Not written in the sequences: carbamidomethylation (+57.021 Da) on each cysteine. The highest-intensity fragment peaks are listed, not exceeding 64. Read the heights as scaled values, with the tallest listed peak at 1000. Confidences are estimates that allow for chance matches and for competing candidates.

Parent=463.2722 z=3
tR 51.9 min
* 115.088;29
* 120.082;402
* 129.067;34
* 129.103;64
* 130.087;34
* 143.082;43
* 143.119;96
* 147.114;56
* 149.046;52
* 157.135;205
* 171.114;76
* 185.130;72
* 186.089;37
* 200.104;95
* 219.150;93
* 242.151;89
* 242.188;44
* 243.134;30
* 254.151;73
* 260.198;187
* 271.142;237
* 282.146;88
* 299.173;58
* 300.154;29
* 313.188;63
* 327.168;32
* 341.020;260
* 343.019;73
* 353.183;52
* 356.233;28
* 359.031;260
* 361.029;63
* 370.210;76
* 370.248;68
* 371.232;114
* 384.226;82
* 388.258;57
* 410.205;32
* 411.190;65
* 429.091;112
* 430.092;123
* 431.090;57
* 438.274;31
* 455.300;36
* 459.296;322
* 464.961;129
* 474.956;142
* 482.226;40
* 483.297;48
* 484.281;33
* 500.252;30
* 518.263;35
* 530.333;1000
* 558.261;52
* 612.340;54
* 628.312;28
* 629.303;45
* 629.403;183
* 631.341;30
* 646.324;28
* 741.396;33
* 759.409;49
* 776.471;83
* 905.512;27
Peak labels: 530.33 (y5), 120.08 (immonium F), 459.30 (y4), 271.14 (internal AAQ), 157.14 (a2), 260.20 (y2), 629.40 (y6), 371.23 (y3-NH3), 143.12 (internal GI-CO), 200.10 (internal AQ), 242.15 (internal LQ), 776.47 (y7), 384.23 (internal AAQL), 370.21 (b4), 171.11 (internal GI), 185.13 (b2), 370.25 (y3-H2O), 129.10 (y1-H2O), 313.19 (b3), 299.17 (internal LQG), 388.26 (y3), 147.11 (y1), 612.34 (b6), 353.18 (b4-NH3), 759.41 (b7), 483.30 (b5), 242.19 (y2-H2O), 143.08 (internal AA), 186.09 (internal QG), 455.30 (a5), 130.09 (y1-NH3), 741.40 (b7-H2O), 243.13 (internal IE), 115.09 (internal AA-CO), 905.51 (y8)
Best candidate: ALQGIEFVAAQLK
Estimated probability: 99%
Precursor error: +5.5 ppm; Explained intensity: 67%; Protein match: ATP synthase mitochondrial F1 complex assembly factor 2 (ATPAF2, Q8N5M1); Protein positions: 203-215; Organism: Homo sapiens; Measured neutral mass: 1386.795 Da; Stretches of unproven order: A1-L2

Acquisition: Material from Homo sapiens was analysed. Fragmentation method: HCD.